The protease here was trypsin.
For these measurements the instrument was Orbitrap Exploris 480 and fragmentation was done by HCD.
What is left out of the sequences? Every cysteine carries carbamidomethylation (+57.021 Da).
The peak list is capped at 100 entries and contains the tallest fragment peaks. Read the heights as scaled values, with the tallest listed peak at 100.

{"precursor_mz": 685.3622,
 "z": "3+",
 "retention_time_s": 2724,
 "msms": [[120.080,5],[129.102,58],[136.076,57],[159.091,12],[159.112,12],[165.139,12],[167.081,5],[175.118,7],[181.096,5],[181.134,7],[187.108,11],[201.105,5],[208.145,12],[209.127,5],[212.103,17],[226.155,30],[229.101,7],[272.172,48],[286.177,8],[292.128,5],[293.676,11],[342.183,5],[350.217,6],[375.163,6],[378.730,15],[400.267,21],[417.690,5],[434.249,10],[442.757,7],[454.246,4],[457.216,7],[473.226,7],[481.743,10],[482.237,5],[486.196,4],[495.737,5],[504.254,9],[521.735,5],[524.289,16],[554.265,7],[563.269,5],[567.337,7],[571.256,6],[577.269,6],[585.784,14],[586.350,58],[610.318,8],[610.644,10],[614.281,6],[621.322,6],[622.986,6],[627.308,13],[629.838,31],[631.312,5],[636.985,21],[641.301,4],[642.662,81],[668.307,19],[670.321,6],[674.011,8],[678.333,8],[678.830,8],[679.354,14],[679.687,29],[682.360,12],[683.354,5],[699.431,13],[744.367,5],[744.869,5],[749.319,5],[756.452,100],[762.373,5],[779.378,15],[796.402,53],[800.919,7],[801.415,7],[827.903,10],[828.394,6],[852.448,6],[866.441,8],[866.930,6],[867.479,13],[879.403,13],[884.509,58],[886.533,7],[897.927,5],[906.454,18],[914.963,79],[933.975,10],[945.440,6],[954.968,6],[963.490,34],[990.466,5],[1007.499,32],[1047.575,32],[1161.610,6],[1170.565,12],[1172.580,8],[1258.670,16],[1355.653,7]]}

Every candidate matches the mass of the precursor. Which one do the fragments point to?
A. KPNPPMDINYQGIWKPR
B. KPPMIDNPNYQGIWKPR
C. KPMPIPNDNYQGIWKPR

Answer B: KPPMIDNPNYQGIWKPR. The b and y ions that match come to 24 for A, 33 for B and 28 for C.

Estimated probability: 99%
Explained peaks:
175.118 y1
272.172 y2
400.267 y3
586.350 y4
293.676 y4^2
699.431 y5
350.217 y5^2
756.452 y6
378.730 y6^2
884.509 y7
442.757 y7^2
1047.575 y8
524.289 y8^2
1161.610 y9
1258.670 y10
629.838 y10^2
744.367 y12^2
800.919 y13^2
866.441 y14^2
914.963 y15^2
963.490 y16^2
642.662 y16^3
226.155 b2
454.246 b4
567.337 b5
682.360 b6
796.402 b7
1007.499 b9
504.254 b9^2
1170.565 b10
585.784 b10^2
1355.653 b12
678.333 b12^2
827.903 b14^2
867.479 y7-NH3
434.249 y7-NH3^2
621.322 y10-NH3^2
906.454 y15-NH3^2
954.968 y16-NH3^2
208.145 b2-H2O
209.127 b2-NH3
779.378 b7-NH3
990.466 b9-NH3
495.737 b9-NH3^2
577.269 b10-NH3^2
641.301 b11-NH3^2
679.354 p-H2O^3
679.687 p-NH3^3
201.105 int. PM-CO
212.103 int. NP
229.101 int. PM
292.128 int. YQ
342.183 int. PMI
457.216 int. PMID
554.265 int. PPMID
571.256 int. PMIDN
668.307 int. PPMIDN
136.076 immonium Y
159.091 immonium W
678.830 b12^2 13C
744.869 y12^2 13C
801.415 y13^2 13C